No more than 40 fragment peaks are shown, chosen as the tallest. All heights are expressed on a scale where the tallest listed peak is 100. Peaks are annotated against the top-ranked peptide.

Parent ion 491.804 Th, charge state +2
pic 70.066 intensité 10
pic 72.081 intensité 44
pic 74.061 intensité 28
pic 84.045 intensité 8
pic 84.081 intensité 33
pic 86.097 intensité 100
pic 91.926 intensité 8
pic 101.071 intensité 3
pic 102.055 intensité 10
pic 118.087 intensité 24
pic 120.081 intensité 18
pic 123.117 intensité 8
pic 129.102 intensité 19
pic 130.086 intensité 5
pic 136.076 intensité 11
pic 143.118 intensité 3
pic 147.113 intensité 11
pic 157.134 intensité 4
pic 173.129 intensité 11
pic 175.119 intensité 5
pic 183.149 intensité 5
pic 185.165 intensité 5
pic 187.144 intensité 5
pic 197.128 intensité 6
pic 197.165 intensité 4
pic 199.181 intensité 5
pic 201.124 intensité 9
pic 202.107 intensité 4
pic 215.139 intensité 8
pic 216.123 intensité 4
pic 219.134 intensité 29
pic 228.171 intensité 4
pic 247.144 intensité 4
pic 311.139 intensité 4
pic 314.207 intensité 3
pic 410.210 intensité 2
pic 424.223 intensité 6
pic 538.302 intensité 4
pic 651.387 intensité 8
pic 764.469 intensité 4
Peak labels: y1 +V 118.087; y2 +T 219.134; b2 +KV 228.171; b4 +FY 538.302; b5 +L 651.387; b6 +L 764.469; y2-H2O 201.124; y3-H2O 314.207; internal-LT-CO 187.144; internal-LT-H2O 197.128; internal-LT 215.139; internal-VF 247.144; internal-FY 311.139; internal-VFY 410.210; internal-FYL 424.223; immonium V 72.081; immonium T 74.061; immonium K-NH3 84.081; immonium L/I 86.097; immonium F 120.081; immonium Y 136.076
Leading candidate: KVFYLLTV [high]
PTMs: none
Elemental formula: C50H79N9O11
Monoisotopic mass: 981.5899 Da
Backbone bonds with an ion: 5 of 7
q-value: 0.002
Order not shown by the fragments: K1-V2, F3-Y4

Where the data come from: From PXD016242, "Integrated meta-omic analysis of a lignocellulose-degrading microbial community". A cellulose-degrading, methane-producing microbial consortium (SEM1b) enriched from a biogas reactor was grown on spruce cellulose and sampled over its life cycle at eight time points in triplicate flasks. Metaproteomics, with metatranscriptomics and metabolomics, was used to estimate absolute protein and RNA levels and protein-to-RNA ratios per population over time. Sample conditions: organism: SEM1b microbial consortium (Ruminiclostridium thermocellum, Coprothermobacter proteolyticus, Methanothermobacter thermautotrophicus and others); material: cells from culture; medium: spruce cellulose medium; time: 13 h. Protease used: trypsin. The measurements used Q Exactive as the mass spectrometer and HCD for fragmentation.